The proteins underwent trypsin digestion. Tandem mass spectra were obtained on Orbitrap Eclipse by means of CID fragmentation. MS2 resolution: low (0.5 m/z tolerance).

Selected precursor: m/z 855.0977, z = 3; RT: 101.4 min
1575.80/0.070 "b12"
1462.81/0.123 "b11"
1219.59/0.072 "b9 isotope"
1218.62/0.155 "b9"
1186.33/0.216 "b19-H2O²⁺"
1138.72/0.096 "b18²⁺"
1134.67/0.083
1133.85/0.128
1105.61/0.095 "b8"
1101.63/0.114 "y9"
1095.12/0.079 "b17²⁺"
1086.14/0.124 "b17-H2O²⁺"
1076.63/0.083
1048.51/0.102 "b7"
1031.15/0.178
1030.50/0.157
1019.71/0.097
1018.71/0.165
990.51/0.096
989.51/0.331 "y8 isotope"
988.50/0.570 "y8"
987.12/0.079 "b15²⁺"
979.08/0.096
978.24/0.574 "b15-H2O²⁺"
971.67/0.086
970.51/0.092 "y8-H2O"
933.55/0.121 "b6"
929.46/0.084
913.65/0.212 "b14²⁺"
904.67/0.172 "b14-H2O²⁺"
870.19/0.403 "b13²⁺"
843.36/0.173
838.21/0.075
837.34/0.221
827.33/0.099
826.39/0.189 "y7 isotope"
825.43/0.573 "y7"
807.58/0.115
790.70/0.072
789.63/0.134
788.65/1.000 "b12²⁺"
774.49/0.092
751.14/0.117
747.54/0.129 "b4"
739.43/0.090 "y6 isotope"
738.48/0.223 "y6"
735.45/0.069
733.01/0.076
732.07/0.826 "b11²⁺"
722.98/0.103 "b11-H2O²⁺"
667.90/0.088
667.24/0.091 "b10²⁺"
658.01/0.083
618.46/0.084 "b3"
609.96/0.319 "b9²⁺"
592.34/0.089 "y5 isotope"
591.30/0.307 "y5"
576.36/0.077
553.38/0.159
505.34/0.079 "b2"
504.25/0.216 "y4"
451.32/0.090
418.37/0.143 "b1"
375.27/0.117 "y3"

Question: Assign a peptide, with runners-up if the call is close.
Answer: (tmtpro)-ISLEGEDGLDEIYSFSESLR - 99%

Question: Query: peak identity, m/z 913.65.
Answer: You are looking at b14²⁺ at m/z 913.65, which corresponds to the first 14 residues (ISLEGEDGLDEIYS), charge 2+.